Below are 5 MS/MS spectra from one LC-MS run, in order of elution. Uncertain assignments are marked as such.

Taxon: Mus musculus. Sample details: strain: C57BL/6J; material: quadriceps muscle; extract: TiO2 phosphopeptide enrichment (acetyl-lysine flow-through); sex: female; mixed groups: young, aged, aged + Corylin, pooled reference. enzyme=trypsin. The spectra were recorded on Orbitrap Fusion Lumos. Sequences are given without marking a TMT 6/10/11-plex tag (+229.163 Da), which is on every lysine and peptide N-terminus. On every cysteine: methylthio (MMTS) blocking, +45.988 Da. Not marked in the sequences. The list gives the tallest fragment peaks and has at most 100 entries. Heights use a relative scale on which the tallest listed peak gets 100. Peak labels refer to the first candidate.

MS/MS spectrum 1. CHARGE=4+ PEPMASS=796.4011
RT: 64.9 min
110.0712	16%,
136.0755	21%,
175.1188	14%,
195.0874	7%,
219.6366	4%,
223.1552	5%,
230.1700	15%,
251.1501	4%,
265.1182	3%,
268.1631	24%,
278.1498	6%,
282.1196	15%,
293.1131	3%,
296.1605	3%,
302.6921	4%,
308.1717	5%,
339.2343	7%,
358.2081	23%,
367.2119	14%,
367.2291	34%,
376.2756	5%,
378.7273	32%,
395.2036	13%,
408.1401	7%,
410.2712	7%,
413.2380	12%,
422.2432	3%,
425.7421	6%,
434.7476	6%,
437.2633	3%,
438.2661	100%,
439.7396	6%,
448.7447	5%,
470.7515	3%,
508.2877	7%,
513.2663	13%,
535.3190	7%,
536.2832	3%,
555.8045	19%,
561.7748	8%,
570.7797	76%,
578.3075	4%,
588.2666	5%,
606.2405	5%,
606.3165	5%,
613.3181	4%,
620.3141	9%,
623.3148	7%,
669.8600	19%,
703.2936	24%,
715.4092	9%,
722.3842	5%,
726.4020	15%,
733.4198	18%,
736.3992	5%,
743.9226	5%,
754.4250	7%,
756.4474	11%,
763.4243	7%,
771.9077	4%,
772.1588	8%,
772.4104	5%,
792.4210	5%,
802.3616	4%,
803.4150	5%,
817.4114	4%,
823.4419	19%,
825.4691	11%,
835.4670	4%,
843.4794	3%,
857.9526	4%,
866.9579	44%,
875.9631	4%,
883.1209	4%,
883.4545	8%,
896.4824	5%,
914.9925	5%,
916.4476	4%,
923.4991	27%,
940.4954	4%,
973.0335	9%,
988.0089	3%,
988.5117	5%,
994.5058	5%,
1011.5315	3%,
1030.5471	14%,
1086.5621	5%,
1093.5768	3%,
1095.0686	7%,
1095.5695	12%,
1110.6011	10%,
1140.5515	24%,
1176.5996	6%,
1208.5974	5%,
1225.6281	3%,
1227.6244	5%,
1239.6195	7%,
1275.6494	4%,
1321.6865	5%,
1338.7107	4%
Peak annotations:
110.0712 → imm. H
136.0755 → imm. Y
175.1188 → y1
195.0874 → internal GH
219.6366 → b2(2+)
223.1552 → internal HI-CO
230.1700 → cleaved tag
251.1501 → internal HI
265.1182 → internal TY
268.1631 → b3(2+)
278.1498 → internal PPT-H2O
282.1196 → internal SGH
293.1131 → internal YE
296.1605 → internal PPT
308.1717 → internal GHI
339.2343 → a1
358.2081 → b5-H2O(2+)
367.2119 → b5(2+)
367.2291 → b1
378.7273 → y6(2+)
395.2036 → internal ISGH
408.1401 → internal YED
410.2712 → a2
413.2380 → y7-H3PO4(2+)
438.2661 → b2
439.7396 → b6-H2O(2+)
448.7447 → b6(2+)
470.7515 → y8-H3PO4(2+)
513.2663 → b7(2+)
535.3190 → b3
555.8045 → y10-H3PO4(2+)
561.7748 → b8-H2O(2+)
570.7797 → b8(2+)
588.2666 → internal PPTYE
606.2405 → internal PTYED
613.3181 → y11-H3PO4(2+)
620.3141 → b9(2+)
669.8600 → y12-H3PO4(2+)
703.2936 → internal PPTYED
715.4092 → b5-H2O
726.4020 → y13-H3PO4(2+)
733.4198 → b5
756.4474 → y6
771.9077 → parent-H3PO4(4+)
772.1588 → parent-H3PO4(4+) 13C
772.4104 → parent-H3PO4(4+) 13C2
817.4114 → b13(2+)
823.4419 → y15-H3PO4(2+)
825.4691 → y7-H3PO4
866.9579 → y16-H3PO4(2+)
896.4824 → b6
923.4991 → y17-H3PO4(2+)
940.4954 → y8-H3PO4
973.0335 → y18-H3PO4(2+)
988.0089 → b16(2+)
988.5117 → b16(2+) 13C
1011.5315 → y9-H3PO4
1030.5471 → y19-H3PO4(2+)
1095.0686 → y20-H3PO4(2+)
1095.5695 → y20-H3PO4(2+) 13C
1110.6011 → y10-H3PO4
1140.5515 → b8
1176.5996 → y21-H3PO4(2+)
1225.6281 → y11-H3PO4
1239.6195 → b9
1275.6494 → y23-H3PO4(2+)
1338.7107 → y12-H3PO4
Leading candidate: HAPPTYEDVISGHILDVADS(+79.97)PTNLRR
Certainty: very strong
Elemental formula: C133[13C]4H218N38[15N]O46P
Calculated monoisotopic mass: 3181.5760 Da
Stretches of unproven order: P4-T5, I10-H13, I14-D16, V17-S20, P21-R25

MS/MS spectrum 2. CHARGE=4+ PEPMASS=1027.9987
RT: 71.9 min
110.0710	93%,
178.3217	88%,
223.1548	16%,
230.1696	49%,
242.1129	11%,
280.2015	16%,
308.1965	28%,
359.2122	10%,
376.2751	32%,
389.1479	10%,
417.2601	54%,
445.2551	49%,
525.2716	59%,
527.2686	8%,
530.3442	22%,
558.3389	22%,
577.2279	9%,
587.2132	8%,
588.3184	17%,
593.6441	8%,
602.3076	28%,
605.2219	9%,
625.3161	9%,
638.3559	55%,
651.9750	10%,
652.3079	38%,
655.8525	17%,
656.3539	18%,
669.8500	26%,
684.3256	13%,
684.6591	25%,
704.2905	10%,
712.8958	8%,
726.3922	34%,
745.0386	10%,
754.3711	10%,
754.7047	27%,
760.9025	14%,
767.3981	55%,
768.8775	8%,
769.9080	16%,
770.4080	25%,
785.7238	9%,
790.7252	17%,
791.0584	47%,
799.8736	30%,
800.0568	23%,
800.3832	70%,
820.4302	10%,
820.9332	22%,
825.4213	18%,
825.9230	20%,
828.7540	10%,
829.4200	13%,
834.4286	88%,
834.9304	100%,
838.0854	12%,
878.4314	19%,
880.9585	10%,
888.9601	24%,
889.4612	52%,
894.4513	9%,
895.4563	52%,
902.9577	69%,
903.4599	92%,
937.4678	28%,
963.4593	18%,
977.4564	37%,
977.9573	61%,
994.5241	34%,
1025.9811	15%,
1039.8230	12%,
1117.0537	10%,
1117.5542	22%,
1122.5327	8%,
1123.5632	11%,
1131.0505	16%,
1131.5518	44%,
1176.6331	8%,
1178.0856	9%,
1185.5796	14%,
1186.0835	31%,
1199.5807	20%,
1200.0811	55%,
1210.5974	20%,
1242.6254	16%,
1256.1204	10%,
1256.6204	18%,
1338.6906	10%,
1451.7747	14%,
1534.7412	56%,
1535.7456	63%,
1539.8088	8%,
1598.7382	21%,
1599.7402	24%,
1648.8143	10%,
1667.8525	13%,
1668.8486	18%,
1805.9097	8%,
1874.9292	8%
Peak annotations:
110.0710 → imm. H
230.1696 → cleaved tag
242.1129 → internal PGS
308.1965 → internal PPL
359.2122 → b1
376.2751 → y1
389.1479 → internal PGSM(+15.99)
445.2551 → internal PPLH
525.2716 → y2
558.3389 → internal PPLHI
588.3184 → b6(2+)
602.3076 → b11(3+)
605.2219 → internal PGSM(+15.99)SE
638.3559 → y3
651.9750 → b12(3+)
669.8500 → b7(2+)
684.3256 → b13(3+)
684.6591 → b13(3+) 13C
726.3922 → b8(2+)
754.3711 → b15(3+)
760.9025 → b9-H2O(2+)
767.3981 → y4
769.9080 → b9(2+)
770.4080 → b9(2+) 13C
799.8736 → y12(2+)
800.0568 → b16(3+)
825.4213 → b10-H2O(2+)
825.9230 → b10-NH3(2+)
834.4286 → b10(2+)
834.9304 → b10(2+) 13C
878.4314 → y5-NH3
894.4513 → b11-NH3(2+)
895.4563 → y5
902.9577 → b11(2+)
903.4599 → b11(2+) 13C
977.4564 → b12(2+)
977.9573 → b12(2+) 13C
994.5241 → y6
1025.9811 → b13(2+)
1122.5327 → b15-NH3(2+)
1123.5632 → y7
1131.0505 → b15(2+)
1199.5807 → b16(2+)
1200.0811 → b16(2+) 13C
1210.5974 → y8
1256.1204 → b17(2+)
1256.6204 → b17(2+) 13C
1338.6906 → b7
1451.7747 → b8
1534.7412 → y12-CH4SO
1535.7456 → y12-CH4SO 13C
1598.7382 → y12
1599.7402 → y12 13C
1667.8525 → b10
1668.8486 → b10 13C
Leading candidate: ESEKENYLSEHCPPLHIPGSM(+15.99)SEVQELCK
Certainty: very strong
Elemental formula: C167[13C]12H285N40[15N]3O56S5
Calculated monoisotopic mass: 4107.9693 Da
Stretches of unproven order: S2-N6, P14-L15, P18-M21

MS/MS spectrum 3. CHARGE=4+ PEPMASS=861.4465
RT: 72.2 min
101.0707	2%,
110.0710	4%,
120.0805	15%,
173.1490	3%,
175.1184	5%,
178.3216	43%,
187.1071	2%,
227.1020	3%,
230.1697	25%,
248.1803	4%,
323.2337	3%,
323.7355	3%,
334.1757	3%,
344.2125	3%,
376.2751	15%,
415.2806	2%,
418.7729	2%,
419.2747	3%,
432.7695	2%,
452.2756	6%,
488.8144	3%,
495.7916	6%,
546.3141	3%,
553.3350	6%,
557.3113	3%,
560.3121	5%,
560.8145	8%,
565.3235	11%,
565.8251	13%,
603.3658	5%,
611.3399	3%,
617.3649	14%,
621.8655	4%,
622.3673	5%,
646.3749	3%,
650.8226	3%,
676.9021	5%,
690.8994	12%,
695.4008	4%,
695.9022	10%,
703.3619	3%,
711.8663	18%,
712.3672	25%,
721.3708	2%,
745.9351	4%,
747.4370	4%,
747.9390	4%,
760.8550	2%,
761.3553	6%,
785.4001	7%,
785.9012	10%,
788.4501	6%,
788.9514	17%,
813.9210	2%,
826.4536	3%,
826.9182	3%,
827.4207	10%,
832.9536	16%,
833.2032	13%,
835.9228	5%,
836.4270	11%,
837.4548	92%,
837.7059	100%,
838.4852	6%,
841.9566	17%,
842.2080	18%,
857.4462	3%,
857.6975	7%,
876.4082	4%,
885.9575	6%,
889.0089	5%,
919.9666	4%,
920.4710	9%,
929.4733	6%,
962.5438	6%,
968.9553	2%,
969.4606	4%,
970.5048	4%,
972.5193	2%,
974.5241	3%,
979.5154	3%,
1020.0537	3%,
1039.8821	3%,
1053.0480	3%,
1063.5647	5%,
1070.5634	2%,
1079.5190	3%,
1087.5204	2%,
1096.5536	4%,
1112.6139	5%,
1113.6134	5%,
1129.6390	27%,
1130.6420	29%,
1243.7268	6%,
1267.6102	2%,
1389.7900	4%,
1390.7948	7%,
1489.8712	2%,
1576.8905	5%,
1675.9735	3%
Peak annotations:
120.0805 → imm. F
230.1697 → cleaved tag
323.2337 → y3(2+)
344.2125 → b1
376.2751 → y1
432.7695 → b3(2+)
452.2756 → y5(2+)
495.7916 → b5-H3PO4(2+)
560.3121 → b6-H3PO4(2+)
565.3235 → y7(2+)
565.8251 → y7(2+) 13C
621.8655 → y8(2+)
622.3673 → y8(2+) 13C
650.8226 → b7-H2O(2+)
695.4008 → y9(2+)
711.8663 → b9-H3PO4(2+)
712.3672 → b9-H3PO4(2+) 13C
760.8550 → b9(2+)
785.4001 → b10-H3PO4(2+)
785.9012 → b10-H3PO4(2+) 13C
788.4501 → y11(2+)
835.9228 → b11-H3PO4(2+)
968.9553 → b13-H2O(2+)
969.4606 → b13-H2O(2+) 13C
1112.6139 → y7-NH3
1113.6134 → y7-NH3 13C
1129.6390 → y7
1130.6420 → y7 13C
1389.7900 → y9
Leading candidate: NKYGS(+79.97)ETSDFTVSVFIPEEELRK
Certainty: very strong
Elemental formula: C143[13C]12H244N32[15N]3O50P
Calculated monoisotopic mass: 3441.7678 Da
Stretches of unproven order: K2-Y3, G4-D9, F10-V12, S13-V14, P17-E18, L21-R22

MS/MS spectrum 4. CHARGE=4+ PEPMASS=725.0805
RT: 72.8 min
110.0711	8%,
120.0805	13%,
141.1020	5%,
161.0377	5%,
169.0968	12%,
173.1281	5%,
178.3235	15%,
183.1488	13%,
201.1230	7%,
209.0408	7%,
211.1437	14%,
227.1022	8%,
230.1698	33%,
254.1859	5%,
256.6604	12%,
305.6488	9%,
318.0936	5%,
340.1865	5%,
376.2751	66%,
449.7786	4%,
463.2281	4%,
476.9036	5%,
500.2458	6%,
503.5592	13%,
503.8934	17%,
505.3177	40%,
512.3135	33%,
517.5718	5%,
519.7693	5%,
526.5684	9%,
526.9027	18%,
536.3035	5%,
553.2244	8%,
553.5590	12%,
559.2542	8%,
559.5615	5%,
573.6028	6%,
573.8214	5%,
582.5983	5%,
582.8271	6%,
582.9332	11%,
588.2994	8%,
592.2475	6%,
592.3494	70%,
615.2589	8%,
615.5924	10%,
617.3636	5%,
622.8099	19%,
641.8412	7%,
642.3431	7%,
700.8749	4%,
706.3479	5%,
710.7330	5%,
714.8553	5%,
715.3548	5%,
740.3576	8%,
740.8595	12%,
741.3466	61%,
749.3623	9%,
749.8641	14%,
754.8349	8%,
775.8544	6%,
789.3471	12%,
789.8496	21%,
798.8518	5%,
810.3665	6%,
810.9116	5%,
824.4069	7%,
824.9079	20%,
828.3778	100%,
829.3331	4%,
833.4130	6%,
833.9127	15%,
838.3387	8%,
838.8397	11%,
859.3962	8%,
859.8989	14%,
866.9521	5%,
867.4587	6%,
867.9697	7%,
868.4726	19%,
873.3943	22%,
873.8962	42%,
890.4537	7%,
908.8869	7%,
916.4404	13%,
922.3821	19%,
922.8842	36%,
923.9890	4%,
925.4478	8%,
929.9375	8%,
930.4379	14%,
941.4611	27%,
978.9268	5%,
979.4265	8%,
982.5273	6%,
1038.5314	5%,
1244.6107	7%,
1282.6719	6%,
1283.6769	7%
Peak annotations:
110.0711 → imm. H
120.0805 → imm. F
141.1020 → internal PA-CO
169.0968 → internal PA
173.1281 → internal IS-CO
201.1230 → internal IS
230.1698 → cleaved tag
256.6604 → b3-H3PO4(2+)
305.6488 → b3(2+)
318.0936 → internal CPA
376.2751 → y1
463.2281 → b6(2+)
505.3177 → y2
512.3135 → b3-H3PO4
519.7693 → b7(2+)
588.2994 → b8(2+)
592.3494 → y3
615.2589 → b14(3+)
615.5924 → b14(3+) 13C
622.8099 → b9-H3PO4(2+)
714.8553 → b11-H3PO4(2+)
715.3548 → b11-H3PO4(2+) 13C
741.3466 → y4
754.8349 → b11-H2O(2+)
789.3471 → b12-H3PO4(2+)
789.8496 → b12-H3PO4(2+) 13C
810.3665 → y5-H2O
828.3778 → y5
829.3331 → b12-H2O(2+)
838.3387 → b12(2+)
838.8397 → b12(2+) 13C
873.3943 → b14-H3PO4(2+)
873.8962 → b14-H3PO4(2+) 13C
922.3821 → b14(2+)
922.8842 → b14(2+) 13C
925.4478 → b6
929.9375 → b15-H3PO4(2+)
930.4379 → b15-H3PO4(2+) 13C
941.4611 → y6
978.9268 → b15(2+)
979.4265 → b15(2+) 13C
1038.5314 → b7
1244.6107 → b9-H3PO4
Leading candidate: RGS(+79.97)PAFLHS(+79.97)PSCPAIISCSEK
Certainty: very strong
Elemental formula: C112[13C]8H197N29[15N]2O39P2S4
Calculated monoisotopic mass: 2896.2952 Da
Stretches of unproven order: R1-S3, P4-F6, S9-C12, P13-A14

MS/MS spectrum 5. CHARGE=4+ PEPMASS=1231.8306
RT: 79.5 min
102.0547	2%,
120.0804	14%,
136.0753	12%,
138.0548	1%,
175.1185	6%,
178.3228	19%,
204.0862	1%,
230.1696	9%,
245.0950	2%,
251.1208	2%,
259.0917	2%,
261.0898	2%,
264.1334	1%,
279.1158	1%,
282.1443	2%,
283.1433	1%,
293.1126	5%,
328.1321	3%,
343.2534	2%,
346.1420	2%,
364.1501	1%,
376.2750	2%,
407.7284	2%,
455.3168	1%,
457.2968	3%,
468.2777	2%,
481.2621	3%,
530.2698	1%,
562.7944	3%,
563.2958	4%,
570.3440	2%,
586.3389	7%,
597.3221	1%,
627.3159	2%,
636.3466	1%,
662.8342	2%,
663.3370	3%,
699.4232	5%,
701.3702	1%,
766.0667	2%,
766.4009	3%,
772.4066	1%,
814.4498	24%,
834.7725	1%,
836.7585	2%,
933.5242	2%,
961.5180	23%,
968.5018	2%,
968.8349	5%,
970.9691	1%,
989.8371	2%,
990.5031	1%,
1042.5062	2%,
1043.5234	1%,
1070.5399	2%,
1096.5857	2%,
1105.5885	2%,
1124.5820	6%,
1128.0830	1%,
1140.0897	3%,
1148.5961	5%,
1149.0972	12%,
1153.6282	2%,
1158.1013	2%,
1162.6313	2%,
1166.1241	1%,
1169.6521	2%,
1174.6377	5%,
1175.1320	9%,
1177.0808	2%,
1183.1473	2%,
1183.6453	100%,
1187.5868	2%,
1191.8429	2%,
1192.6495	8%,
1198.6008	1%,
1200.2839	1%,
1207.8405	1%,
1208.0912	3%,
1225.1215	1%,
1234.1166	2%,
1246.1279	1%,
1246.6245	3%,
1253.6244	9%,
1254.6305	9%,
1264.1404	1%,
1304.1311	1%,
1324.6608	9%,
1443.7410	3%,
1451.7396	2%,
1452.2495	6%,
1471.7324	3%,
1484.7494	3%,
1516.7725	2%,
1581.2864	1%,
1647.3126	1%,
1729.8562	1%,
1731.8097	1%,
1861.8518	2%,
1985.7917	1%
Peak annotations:
102.0547 → imm. E
120.0804 → imm. F
136.0753 → imm. Y
175.1185 → y1
230.1696 → cleaved tag
328.1321 → internal PM(+15.99)T-H2O
343.2534 → b1
346.1420 → internal PM(+15.99)T
364.1501 → internal YEA
457.2968 → b2
468.2777 → y3
530.2698 → y8(2+)
570.3440 → internal PDK
586.3389 → b3
597.3221 → y4
636.3466 → y10(2+)
699.4232 → b4
814.4498 → b5
933.5242 → a6
961.5180 → b6
1042.5062 → y8-NH3
1096.5857 → a7
1124.5820 → b7
1148.5961 → y17-H3PO4(2+)
1149.0972 → y17-H3PO4(2+) 13C
1253.6244 → b8
1254.6305 → y19-H3PO4(2+)
1324.6608 → b9
1443.7410 → a10
1471.7324 → b10
1731.8097 → b12
Leading candidate: LNEIDFYEAFMEEPM(+15.99)TIPDKPNS(+79.97)EEEIVSFVEEHRR
Certainty: moderate
Also possible: LNEIDFYEAFM(+15.99)EEPMTIPDKPNS(+79.97)EEEIVSFVEEHRR - very weak
The fragments leave the site open.